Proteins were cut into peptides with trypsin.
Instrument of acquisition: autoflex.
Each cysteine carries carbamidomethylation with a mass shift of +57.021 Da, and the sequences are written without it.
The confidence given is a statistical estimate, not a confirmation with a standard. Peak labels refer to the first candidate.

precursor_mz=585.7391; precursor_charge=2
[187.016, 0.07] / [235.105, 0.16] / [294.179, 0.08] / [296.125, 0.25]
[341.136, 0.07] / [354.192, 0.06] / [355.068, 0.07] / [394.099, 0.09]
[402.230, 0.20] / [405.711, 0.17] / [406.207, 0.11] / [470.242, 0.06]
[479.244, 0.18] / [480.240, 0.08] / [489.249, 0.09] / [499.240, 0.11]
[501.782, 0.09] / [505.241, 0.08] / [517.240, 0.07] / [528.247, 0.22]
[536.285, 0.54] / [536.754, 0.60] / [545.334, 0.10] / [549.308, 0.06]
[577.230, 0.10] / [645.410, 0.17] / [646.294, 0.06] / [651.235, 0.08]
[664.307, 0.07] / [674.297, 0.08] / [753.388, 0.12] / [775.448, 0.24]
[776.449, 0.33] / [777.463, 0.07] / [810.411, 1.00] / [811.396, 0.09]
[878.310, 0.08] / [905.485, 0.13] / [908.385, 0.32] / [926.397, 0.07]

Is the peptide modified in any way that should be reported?
Yes. To be listed: phosphorylation on S4.

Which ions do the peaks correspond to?
y2 294.179
y7 908.385
y6-H3PO4 753.388
y7-H3PO4 810.411
y7-H3PO4++ 405.711
y8-H3PO4++ 479.244
b6-H3PO4 651.235
b8-H3PO4 926.397
a2 235.105
p-H3PO4++ 536.754
p-NH3++ 577.230

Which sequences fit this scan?
DFGS(+79.97)FDKFK
Certainty: 0.99
Other candidates: none

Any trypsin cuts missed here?
Yes; the enzyme missed 1, after K7.

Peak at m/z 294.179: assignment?
It is y2 at m/z 294.179: the last 2 residues (FK), charge 1+.

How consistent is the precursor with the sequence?
That is an error of -13.5 ppm, since the calculated m/z is 585.7470.

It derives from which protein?
Superoxide dismutase [Mn], mitochondrial (SOD2, P04179), residues 124 to 132.